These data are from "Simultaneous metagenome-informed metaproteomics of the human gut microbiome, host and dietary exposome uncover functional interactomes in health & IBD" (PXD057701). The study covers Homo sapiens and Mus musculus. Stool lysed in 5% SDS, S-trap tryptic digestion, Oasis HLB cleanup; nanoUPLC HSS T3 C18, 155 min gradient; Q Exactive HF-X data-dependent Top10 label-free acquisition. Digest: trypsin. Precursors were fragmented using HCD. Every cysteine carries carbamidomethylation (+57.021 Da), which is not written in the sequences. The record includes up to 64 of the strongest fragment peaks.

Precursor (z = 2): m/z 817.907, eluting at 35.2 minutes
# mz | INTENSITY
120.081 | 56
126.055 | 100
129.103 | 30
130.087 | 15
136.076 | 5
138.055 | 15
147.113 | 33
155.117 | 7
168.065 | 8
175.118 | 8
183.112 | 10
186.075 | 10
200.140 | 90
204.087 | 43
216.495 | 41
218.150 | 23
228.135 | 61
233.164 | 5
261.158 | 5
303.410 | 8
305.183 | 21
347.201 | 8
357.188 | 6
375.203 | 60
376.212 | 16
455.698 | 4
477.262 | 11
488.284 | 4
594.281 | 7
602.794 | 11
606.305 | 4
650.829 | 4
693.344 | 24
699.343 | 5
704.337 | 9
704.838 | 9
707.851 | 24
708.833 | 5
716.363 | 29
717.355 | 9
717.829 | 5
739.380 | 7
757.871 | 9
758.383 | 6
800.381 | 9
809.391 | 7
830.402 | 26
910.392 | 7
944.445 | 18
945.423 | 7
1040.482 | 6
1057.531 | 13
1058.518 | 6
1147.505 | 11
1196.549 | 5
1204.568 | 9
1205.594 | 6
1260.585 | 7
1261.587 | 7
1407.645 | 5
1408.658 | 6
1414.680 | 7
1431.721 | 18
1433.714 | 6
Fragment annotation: 120.081 F immonium; 129.103 y1-H2O; 130.087 y1-NH3; 147.113 y1; 200.140 a2; 218.150 y2; 228.135 b2; 233.164 int. LF-CO; 261.158 int. LF; 305.183 y3; 347.201 a3; 357.188 b3-H2O; 375.203 b3; 376.212 y4; 477.262 y5; 488.284 b4; 606.305 y6; 693.344 y7; 704.337 y11^2+; 704.838 y11^2+ isotope; 809.391 p-NH3^2+; 830.402 y8; 1147.505 y9; 1260.585 y10; 1261.587 y10 isotope
Sequences that fit:
- NLFLN[HexNAc]HSETASAK | probable
Mods: an N-acetylhexosamine on N5 | Calculated monoisotopic mass: 1633.7948 Da | Backbone bonds with an ion: 11 of 12 | Protein match: Haptoglobin (Hp, Q61646) | Position in protein: 144-156 | Taxon: Mus musculus | Order not fixed by the main ion series: N1-L2